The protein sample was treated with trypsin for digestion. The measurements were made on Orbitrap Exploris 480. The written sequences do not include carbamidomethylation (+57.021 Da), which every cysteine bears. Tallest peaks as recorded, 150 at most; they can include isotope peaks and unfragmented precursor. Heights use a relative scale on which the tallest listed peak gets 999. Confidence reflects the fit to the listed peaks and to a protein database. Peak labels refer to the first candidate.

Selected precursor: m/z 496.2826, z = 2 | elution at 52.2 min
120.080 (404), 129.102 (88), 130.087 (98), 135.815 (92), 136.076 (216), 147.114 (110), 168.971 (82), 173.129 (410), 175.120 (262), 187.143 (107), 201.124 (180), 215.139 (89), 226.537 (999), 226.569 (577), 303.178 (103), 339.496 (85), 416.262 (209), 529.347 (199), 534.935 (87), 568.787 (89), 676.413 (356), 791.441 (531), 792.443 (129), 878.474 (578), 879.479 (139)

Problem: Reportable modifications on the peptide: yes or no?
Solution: None.

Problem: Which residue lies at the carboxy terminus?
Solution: Arginine (R).

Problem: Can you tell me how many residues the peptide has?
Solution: Its length is 8 residues.

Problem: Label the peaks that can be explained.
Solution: 175.120 -> y1 +R; 303.178 -> y2 +Q; 416.262 -> y3 +I; 529.347 -> y4 +I; 676.413 -> y5 +F; 791.441 -> y6 +D; 878.474 -> y7 +S; 201.124 -> b2 +LS; 173.129 -> a2; 120.080 -> imm. F; 792.443 -> y6 M+1; 879.479 -> y7 M+1

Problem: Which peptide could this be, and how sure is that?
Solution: LSDFIIQR
Confidence: 99%

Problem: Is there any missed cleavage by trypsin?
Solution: Missed cleavages: none.

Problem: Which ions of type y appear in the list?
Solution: y1, y2, y3, y4, y5, y6 and y7.

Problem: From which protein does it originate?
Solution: cAMP-dependent protein kinase (DAEQUDRAFT_723134, A0A165SSE8, Daedalea quercina), residues 145 to 152 (shared; other genes: 1).